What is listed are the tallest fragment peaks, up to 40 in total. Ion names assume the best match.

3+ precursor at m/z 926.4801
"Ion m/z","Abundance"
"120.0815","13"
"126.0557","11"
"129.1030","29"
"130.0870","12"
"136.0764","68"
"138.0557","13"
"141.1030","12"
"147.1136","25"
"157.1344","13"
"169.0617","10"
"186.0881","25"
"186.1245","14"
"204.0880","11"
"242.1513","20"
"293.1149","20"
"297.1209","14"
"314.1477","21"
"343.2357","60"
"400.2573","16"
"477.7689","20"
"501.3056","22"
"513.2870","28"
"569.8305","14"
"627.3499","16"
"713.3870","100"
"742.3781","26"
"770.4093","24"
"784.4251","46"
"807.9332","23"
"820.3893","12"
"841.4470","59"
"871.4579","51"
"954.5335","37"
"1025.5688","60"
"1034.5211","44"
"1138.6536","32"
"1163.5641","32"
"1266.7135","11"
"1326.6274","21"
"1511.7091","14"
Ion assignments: 129.1030 y(1)-H2O+ | 130.0870 y(1)-NH3+ | 136.0764 Y immonium | 147.1136 y(1)+ | 186.0881 QG internal | 186.1245 b(1)+ | 242.1513 y(5)-H2O++ | 293.1149 YE internal | 314.1477 QGQ internal | 343.2357 y(3)+ | 477.7689 b(8)++ | 501.3056 y(5)+ | 513.2870 b(9)++ | 569.8305 b(10)++ | 627.3499 b(5)+ | 713.3870 y(7)+ | 742.3781 b(6)+ | 784.4251 y(8)+ | 807.9332 b(14)++ | 820.3893 y(15)++ | 841.4470 b(7)+ | 871.4579 y(9)+ | 954.5335 b(8)+ | 1025.5688 b(9)+ | 1034.5211 y(10)+ | 1138.6536 b(10)+ | 1163.5641 y(11)+ | 1266.7135 b(11)+ | 1326.6274 y(12)+ | 1511.7091 y(14)+
Candidates:
  [Carbamidomethyl]-KVDNIDVLAIQGQYEYSAPDGTPVK: 0.80
Neutral mass: 2776.418 Da

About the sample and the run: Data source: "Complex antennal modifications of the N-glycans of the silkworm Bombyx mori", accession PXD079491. The origin of the sample is Bombyx mori. Sample details: extract: HILIC glycopeptide enrichment, trypsin in-solution digest. Peptides were generated by digestion with trypsin. The measurements used Q Exactive HF as the mass spectrometer and HCD for fragmentation.